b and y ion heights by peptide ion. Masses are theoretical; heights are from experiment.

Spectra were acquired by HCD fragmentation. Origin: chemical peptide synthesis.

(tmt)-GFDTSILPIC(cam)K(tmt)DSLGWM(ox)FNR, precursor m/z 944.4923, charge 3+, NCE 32
'175.119': 0.20 y1
'549.287': 0.70 b3
'737.367': 0.30 b5
'850.451': 0.40 b6
'903.497': 1.00 b12²⁺
'934.971': 0.20 y13²⁺
'963.535': 0.50 b7
'1003.555': 0.10 b14²⁺
'1026.483': 0.20 y8
'1032.066': 0.10 b15²⁺
'1142.095': 0.10 y17²⁺

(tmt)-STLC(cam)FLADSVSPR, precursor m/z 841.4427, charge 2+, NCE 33
'175.119': 0.09 y1
'272.172': 0.15 y2
'317.202': 0.20 b1
'359.204': 0.08 y3
'418.250': 0.21 b2
'458.272': 0.03 y4
'531.334': 0.19 b3
'545.304': 1.00 y5
'660.331': 0.05 y6
'691.365': 0.18 b4
'731.368': 0.09 y7
'838.433': 0.22 b5
'844.452': 0.09 y8
'951.517': 0.14 b6
'991.521': 0.08 y9
'1022.554': 0.06 b7
'1137.581': 0.31 b8
'1151.551': 0.09 y10
'1224.613': 0.04 b9
'1264.635': 0.05 y11
'1323.682': 0.02 b10
'1365.683': 0.03 y12
'1410.714': 0.03 b11

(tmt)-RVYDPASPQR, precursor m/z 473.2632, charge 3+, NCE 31
'175.119': 0.06 y1
'193.639': 0.02 b1²⁺
'324.705': 0.02 b3²⁺
'328.180': 0.01 y6²⁺
'382.219': 1.00 b4²⁺
'400.230': 0.03 y3
'430.745': 0.01 b5²⁺
'466.264': 0.03 b6²⁺
'487.262': 0.04 y4
'509.780': 0.06 b7²⁺
'558.299': 0.03 y5
'622.335': 0.02 b9²⁺
'648.403': 0.01 b3
'655.352': 0.57 y6
'763.430': 0.03 b4
'1018.552': 0.01 b7

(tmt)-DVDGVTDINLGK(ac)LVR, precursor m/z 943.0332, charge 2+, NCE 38
'175.119': 0.48 y1
'274.187': 0.06 y2
'345.197': 1.00 b1
'387.271': 0.07 y3
'444.266': 0.23 b2
'557.377': 0.04 y4
'559.292': 0.99 b3
'614.398': 0.12 y5
'616.314': 0.32 b4
'715.382': 0.23 b5
'727.482': 0.06 y6
'816.430': 0.08 b6
'841.525': 0.10 y7
'931.457': 0.47 b7
'954.609': 0.58 y8
'1044.541': 0.08 b8
'1069.636': 0.08 y9
'1158.584': 0.10 b9
'1170.684': 0.16 y10
'1269.753': 0.03 y11
'1271.668': 0.02 b10
'1326.774': 0.42 y12
'1441.801': 0.07 y13
'1540.869': 0.07 y14
'1710.948': 0.03 b14

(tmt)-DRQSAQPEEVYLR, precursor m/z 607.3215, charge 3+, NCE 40
'175.119': 0.77 y1
'251.153': 0.15 b2²⁺
'288.203': 0.08 y2
'315.182': 0.04 b3²⁺
'345.197': 0.14 b1
'358.698': 0.10 b4²⁺
'394.217': 0.11 b5²⁺
'451.266': 0.14 y3
'453.240': 0.06 y7²⁺
'458.246': 0.48 b6²⁺
'501.298': 0.12 b2
'506.772': 0.05 b7²⁺
'550.335': 0.28 y4
'571.294': 0.41 b8²⁺
'635.815': 1.00 b9²⁺
'679.377': 0.33 y5
'685.349': 0.29 b10²⁺
'716.389': 0.03 b4
'738.384': 0.11 y12²⁺
'766.881': 0.07 b11²⁺
'787.426': 0.13 b5
'808.420': 0.28 y6
'823.423': 0.06 b12²⁺
'905.473': 0.89 y7
'915.485': 0.18 b6
'1033.531': 0.06 y8
'1104.568': 0.06 y9
'1141.580': 0.03 b8
'1191.600': 0.07 y10
'1270.623': 0.09 b9
'1319.659': 0.04 y11
'1369.691': 0.02 b10

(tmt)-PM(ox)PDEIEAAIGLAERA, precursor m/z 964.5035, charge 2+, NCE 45
'246.156': 1.00 y2
'327.223': 0.22 b1
'375.199': 0.25 y3
'446.236': 0.21 y4
'474.258': 0.34 b2
'559.320': 0.16 y5
'616.341': 0.35 y6
'679.352': 0.06 y13²⁺
'686.338': 0.09 b4
'729.425': 0.22 y7
'800.462': 0.55 y8
'815.381': 0.40 b5
'871.500': 0.77 y9
'928.465': 0.15 b6
'1000.542': 0.19 y10
'1057.507': 0.10 b7
'1113.626': 0.32 y11
'1128.544': 0.05 b8
'1199.582': 0.05 b9
'1242.669': 0.61 y12
'1357.696': 0.06 y13
'1454.749': 0.33 y14

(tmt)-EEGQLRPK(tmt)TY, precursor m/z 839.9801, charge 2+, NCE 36
'359.213': 0.24 b1
'488.255': 0.24 b2
'545.277': 0.24 b3
'596.356': 0.47 y8²⁺
'660.877': 0.29 y9²⁺
'673.335': 0.35 b4
'737.440': 1.00 y4
'749.443': 0.12 b9²⁺
'786.419': 0.18 b5
'893.541': 0.12 y5
'942.521': 0.35 b6
'1006.625': 0.12 y6
'1134.683': 0.12 y7
'1191.705': 0.41 y8
'1320.747': 0.47 y9

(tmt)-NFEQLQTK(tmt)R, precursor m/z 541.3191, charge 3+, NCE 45
'175.119': 0.71 y1
'266.692': 0.04 y2²⁺
'317.216': 0.05 y3²⁺
'344.213': 0.85 b1
'381.245': 0.03 y4²⁺
'437.787': 0.03 y5²⁺
'491.282': 0.85 b2
'501.816': 0.11 y6²⁺
'532.377': 0.03 y2
'566.338': 0.04 y7²⁺
'620.324': 1.00 b3
'633.424': 0.05 y3
'639.872': 0.09 y8²⁺
'748.383': 0.71 b4
'761.483': 0.07 y4
'861.467': 0.15 b5
'874.567': 0.09 y5
'989.525': 0.08 b6
'1002.626': 0.08 y6
'1090.573': 0.04 b7
'1131.668': 0.07 y7
'1278.737': 0.04 y8

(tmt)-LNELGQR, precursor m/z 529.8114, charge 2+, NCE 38
'175.119': 0.92 y1
'303.178': 0.05 y2
'343.254': 0.27 b1
'360.199': 0.09 y3
'457.297': 0.21 b2
'473.283': 0.48 y4
'586.340': 1.00 b3
'602.326': 0.11 y5
'699.424': 0.40 b4
'716.369': 0.35 y6
'756.445': 0.36 b5
'884.504': 0.27 b6

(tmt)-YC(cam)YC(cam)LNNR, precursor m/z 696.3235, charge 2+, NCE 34
'175.119': 1.00 y1
'289.162': 0.19 y2
'393.234': 0.75 b1
'403.205': 0.17 y3
'500.210': 0.02 y7²⁺
'516.289': 0.15 y4
'553.264': 0.63 b2
'676.320': 0.25 y5
'716.328': 0.56 b3
'839.383': 0.26 y6
'876.358': 0.65 b4
'989.442': 0.28 b5
'999.414': 0.50 y7
'1103.485': 0.21 b6
'1217.528': 0.20 b7

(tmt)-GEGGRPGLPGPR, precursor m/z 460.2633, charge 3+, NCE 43
'175.119': 0.47 y1
'213.627': 0.12 y4²⁺
'272.172': 0.12 y2
'287.192': 0.11 b1
'329.193': 0.18 y3
'343.693': 0.29 b5²⁺
'347.206': 0.04 y7²⁺
'416.234': 0.27 b2
'420.730': 0.27 b7²⁺
'426.246': 1.00 y4
'453.767': 0.01 y9²⁺
'473.256': 0.20 b3
'477.272': 0.26 b8²⁺
'482.278': 0.16 y10²⁺
'525.798': 0.07 b9²⁺
'530.277': 0.25 b4
'539.330': 0.09 y5
'546.799': 0.02 y11²⁺
'554.309': 0.22 b10²⁺
'596.352': 0.21 y6
'686.378': 0.01 b5
'693.404': 0.66 y7

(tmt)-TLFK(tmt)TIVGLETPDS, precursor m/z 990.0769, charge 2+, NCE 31
'221.077': 0.03 y2
'318.130': 0.74 y3
'331.218': 0.09 b1
'419.177': 0.25 y4
'444.302': 0.07 b2
'548.220': 0.02 y5
'591.370': 0.05 b3
'631.418': 0.41 b7²⁺
'659.929': 0.30 b8²⁺
'716.471': 0.36 b9²⁺
'718.325': 0.03 y7
'780.992': 0.87 b10²⁺
'817.394': 0.01 y8
'831.516': 1.00 b11²⁺
'937.556': 0.21 b13²⁺
'948.628': 0.05 b4
'1049.676': 0.05 b5
'1162.760': 0.07 b6
'1261.828': 0.08 b7
'1318.850': 0.03 b8
'1431.934': 0.03 b9
'1560.977': 0.04 b10
'1662.024': 0.02 b11

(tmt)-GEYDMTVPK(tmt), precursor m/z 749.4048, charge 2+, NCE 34
'287.192': 0.04 b1
'376.276': 0.10 y1
'416.234': 0.14 b2
'473.328': 1.00 y2
'572.397': 0.08 y3
'579.298': 0.06 b3
'673.445': 0.05 y4
'694.325': 0.38 b4
'804.485': 0.14 y5
'825.365': 0.10 b5
'919.512': 0.03 y6
'926.413': 0.23 b6
'1025.481': 0.20 b7
'1082.575': 0.02 y7

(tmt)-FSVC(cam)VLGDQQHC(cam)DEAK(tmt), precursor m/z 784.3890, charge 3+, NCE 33
'376.276': 0.36 y1
'377.239': 0.54 b1
'447.313': 0.36 y2
'464.271': 0.18 b2
'494.740': 0.59 y6²⁺
'563.339': 0.25 b3
'576.355': 0.43 y3
'622.798': 0.05 y8²⁺
'680.312': 0.03 y9²⁺
'691.382': 0.54 y4
'708.822': 0.14 y10²⁺
'723.370': 0.48 b4
'750.877': 0.15 b11²⁺
'765.364': 0.06 y11²⁺
'822.438': 0.56 b5
'851.413': 1.00 y5
'888.406': 0.11 b13²⁺
'935.522': 0.32 b6
'952.927': 0.13 b14²⁺
'988.472': 0.44 y6
'992.544': 0.13 b7
'1107.571': 0.48 b8
'1235.629': 0.22 b9
'1363.688': 0.23 b10
'1416.637': 0.04 y10